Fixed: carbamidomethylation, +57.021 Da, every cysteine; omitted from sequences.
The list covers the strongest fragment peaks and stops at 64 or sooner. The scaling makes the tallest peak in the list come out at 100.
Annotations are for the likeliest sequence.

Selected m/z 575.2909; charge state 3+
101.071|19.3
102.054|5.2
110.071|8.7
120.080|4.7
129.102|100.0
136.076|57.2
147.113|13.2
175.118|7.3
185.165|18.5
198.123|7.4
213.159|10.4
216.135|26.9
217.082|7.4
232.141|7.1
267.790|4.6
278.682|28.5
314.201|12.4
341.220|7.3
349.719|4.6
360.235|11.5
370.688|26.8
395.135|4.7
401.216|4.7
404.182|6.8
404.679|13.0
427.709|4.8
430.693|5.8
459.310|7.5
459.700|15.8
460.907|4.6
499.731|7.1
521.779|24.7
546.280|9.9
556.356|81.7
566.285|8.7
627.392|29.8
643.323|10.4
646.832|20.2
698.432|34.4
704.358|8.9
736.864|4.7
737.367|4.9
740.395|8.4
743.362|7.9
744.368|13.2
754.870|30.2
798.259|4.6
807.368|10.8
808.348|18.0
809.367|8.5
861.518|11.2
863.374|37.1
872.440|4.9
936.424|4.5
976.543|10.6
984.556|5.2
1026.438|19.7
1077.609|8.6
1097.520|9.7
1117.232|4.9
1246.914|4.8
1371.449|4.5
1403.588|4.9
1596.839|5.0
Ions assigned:
175.118,y1 +R
232.141,y2 +G
360.235,y3 +K
459.310,y4 +V
556.356,y5 +P
278.682,y5^2
627.392,y6 +A
314.201,y6^2
698.432,y7 +A
349.719,y7^2
646.832,y13^2
754.870,y15^2 +TD
546.280,y16^3 +K
216.135,b2 +SK
863.374,b9
1026.438,b10 +Y
198.123,b2-18
217.082,internal-TD
136.076,immonium Y
Ranking: {"SKTDGGTTDYAAPVKGR": 0.99}
Formula: C72H118N22O27 | Precursor mass error: -1.6 ppm | Share of listed intensity explained: 47% | Backbone bonds with an ion: 11 of 16 | Protein match: Immunoglobulin heavy variable 3-15 (IGHV3-15, A0A0B4J1V0) | Location: 72-88 | Organism: Homo sapiens | Neutral mass: 1722.851 Da | Order not shown by the fragments: T3-D4, G5-D9

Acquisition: Organism of origin: Homo sapiens. The digest was prepared with trypsin. These are HCD spectra.